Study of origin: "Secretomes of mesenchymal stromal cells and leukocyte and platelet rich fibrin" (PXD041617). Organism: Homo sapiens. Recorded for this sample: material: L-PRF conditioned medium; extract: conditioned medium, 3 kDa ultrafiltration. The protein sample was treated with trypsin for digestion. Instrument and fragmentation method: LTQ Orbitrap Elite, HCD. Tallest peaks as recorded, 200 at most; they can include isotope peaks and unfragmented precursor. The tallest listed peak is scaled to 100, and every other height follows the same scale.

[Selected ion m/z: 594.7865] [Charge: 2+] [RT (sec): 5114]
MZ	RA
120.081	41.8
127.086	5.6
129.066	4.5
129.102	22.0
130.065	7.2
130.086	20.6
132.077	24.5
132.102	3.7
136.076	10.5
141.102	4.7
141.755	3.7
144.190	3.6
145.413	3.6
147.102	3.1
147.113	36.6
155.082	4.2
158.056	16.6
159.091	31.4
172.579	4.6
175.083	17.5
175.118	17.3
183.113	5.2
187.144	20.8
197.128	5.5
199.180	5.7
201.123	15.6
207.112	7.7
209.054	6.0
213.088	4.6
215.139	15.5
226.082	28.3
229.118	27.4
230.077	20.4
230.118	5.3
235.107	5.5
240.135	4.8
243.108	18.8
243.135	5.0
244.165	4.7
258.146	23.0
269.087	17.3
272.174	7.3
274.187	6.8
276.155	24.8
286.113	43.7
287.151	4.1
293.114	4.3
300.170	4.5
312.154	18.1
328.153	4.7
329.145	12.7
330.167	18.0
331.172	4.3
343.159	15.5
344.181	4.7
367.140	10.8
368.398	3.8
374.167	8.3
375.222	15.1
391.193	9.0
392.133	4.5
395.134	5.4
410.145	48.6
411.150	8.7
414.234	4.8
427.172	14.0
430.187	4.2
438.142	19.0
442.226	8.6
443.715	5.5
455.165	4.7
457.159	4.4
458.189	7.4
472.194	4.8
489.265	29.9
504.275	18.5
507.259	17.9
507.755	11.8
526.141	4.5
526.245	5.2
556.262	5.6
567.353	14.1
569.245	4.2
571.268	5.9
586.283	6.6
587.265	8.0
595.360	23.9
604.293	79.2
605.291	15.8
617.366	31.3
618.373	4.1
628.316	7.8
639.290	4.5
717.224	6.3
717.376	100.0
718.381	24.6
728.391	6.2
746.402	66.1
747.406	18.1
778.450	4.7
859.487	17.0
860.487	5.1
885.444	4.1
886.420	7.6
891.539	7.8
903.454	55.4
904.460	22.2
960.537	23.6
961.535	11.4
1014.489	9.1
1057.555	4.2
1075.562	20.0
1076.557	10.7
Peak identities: 129.102 = y1-H2O | 130.086 = y1-NH3 | 147.113 = y1 | 158.056 = b1 | 159.091 = imm. W | 258.146 = y2-H2O | 269.087 = b2-NH3 | 276.155 = y2 | 286.113 = b2 | 329.145 = internal DNV | 343.159 = internal IDN | 375.222 = y3 | 442.226 = internal IDNV | 443.715 = y7-NH3++ | 455.165 = b3-NH3 | 458.189 = internal DNVE | 472.194 = b3 | 489.265 = y4 | 507.259 = y8-H2O++ | 587.265 = y5-NH3 | 604.293 = y5 | 605.291 = y5 13C | 717.376 = y6 | 718.381 = y6 13C | 885.444 = y7-H2O | 886.420 = y7-NH3 | 903.454 = y7 | 904.460 = y7 13C | 1014.489 = y8-NH3
Proposed sequence: [Carbamyl]-NQWIDNVEK (very likely, 85%) / another sequence or form (long shot, 15%)
Chemical formula: C51H77N15O18
Bond coverage: 8 of 8
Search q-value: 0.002
Protein match: Vinculin (VCL, P18206)
Residues: 700-708
Neutral mass: 1187.558 Da